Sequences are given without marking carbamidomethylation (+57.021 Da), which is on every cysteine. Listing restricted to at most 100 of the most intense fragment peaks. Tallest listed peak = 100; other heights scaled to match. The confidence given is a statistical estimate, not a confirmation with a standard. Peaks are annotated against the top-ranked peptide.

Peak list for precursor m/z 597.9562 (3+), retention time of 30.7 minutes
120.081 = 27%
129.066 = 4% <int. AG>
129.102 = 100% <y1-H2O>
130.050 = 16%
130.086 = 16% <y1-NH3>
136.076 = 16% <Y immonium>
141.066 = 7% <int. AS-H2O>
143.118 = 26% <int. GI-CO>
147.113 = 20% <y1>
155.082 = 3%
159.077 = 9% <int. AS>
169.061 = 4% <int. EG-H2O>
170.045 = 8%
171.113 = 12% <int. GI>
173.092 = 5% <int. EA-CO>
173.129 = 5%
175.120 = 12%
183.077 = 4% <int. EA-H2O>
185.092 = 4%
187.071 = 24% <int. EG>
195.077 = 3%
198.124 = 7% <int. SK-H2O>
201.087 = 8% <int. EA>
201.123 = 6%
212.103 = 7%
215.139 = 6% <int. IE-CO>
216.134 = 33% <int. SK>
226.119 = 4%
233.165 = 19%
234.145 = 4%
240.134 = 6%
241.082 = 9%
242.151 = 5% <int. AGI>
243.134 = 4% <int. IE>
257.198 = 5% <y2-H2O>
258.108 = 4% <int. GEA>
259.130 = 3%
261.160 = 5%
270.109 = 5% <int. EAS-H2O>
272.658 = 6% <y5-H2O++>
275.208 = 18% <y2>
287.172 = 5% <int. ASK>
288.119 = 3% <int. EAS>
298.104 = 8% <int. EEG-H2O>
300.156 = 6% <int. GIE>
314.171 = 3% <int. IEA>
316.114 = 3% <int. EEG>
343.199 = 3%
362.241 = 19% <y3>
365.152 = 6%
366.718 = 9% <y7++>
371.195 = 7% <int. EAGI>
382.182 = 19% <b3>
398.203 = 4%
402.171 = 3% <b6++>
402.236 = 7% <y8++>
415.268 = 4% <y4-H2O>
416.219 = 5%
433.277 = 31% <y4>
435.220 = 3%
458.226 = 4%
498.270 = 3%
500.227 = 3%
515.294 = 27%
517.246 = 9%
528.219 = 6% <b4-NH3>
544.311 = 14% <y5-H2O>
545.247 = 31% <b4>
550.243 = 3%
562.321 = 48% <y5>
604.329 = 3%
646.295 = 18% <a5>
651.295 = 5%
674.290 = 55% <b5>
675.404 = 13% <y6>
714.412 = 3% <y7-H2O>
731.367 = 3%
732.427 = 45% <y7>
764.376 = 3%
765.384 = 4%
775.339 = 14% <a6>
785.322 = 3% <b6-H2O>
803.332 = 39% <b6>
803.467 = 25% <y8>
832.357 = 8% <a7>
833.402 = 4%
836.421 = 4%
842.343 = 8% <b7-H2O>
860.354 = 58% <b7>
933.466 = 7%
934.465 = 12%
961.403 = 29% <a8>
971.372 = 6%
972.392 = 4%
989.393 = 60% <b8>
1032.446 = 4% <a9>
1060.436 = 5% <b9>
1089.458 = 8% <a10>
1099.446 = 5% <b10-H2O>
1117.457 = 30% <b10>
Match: [-17.0265]-QNRYEEGEAGIEASKK
Certainty: confident, 99%
Also possible: n/a
PTMs: cyclisation to pyroglutamate on the N-terminus
Formula: C75H118N22O29
Theoretical neutral mass: 1790.8435 Da
Precursor mass error: +1.8 ppm
Intensity explained: 79%
Bonds covered: 13 of 15
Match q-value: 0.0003
From protein: Glutamate mutase epsilon subunit (glmE, Q73KI2)
Position in protein: 101-116
Species: Treponema denticola
Order not shown by the fragments: Q1-R3

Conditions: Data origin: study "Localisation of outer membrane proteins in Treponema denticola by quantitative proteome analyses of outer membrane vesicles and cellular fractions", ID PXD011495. Sample source (organism): Treponema denticola ATCC 35405. Conditions of this sample: strain: ATCC 35405. The digestion used trypsin. Note that the data were acquired on Q Exactive with HCD fragmentation.